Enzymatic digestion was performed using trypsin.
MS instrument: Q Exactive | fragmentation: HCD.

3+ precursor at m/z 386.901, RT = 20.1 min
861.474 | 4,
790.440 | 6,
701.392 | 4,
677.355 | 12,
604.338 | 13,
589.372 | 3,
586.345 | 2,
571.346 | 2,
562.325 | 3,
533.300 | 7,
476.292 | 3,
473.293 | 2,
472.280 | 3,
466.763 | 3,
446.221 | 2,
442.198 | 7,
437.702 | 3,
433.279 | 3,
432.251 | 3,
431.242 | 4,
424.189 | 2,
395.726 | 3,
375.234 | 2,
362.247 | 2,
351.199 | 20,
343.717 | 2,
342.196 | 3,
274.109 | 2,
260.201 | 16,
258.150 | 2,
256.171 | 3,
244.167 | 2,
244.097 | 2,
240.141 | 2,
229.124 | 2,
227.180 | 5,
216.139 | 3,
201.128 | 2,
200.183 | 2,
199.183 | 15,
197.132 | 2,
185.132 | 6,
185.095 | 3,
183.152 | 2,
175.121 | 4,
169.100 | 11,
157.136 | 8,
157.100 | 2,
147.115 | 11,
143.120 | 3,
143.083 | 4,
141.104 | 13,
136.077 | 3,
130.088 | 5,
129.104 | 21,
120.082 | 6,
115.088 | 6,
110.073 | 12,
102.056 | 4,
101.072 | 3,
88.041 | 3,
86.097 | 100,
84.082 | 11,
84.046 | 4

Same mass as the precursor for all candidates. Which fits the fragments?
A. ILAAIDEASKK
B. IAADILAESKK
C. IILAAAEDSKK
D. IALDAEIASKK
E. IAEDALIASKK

It's A: ILAAIDEASKK. In terms of matched b and y ions, the counts are 11 for A, 5 for B, 5 for C, 6 for D and 4 for E.

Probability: 99%
Peak annotations: 147.115: y1+ | 362.247: y3+ | 433.279: y4+ | 562.325: y5+ | 677.355: y6+ | 790.440: y7+ | 395.726: y7++ | 861.474: y8+ | 431.242: y8++ | 466.763: y9++ | 227.180: b2+ | 129.104: y1-H2O+ | 130.088: y1-NH3+ | 199.183: a2+ | 115.088: int(AA-CO) | 143.083: int(AA) | 157.136: int(LA-CO) | 185.132: int(LA) | 216.139: int(SK) | 256.171: int(LAA) | 84.046: immonium E-H2O | 84.082: immonium K-NH3 | 86.097: immonium L/I | 88.041: immonium D | 102.056: immonium E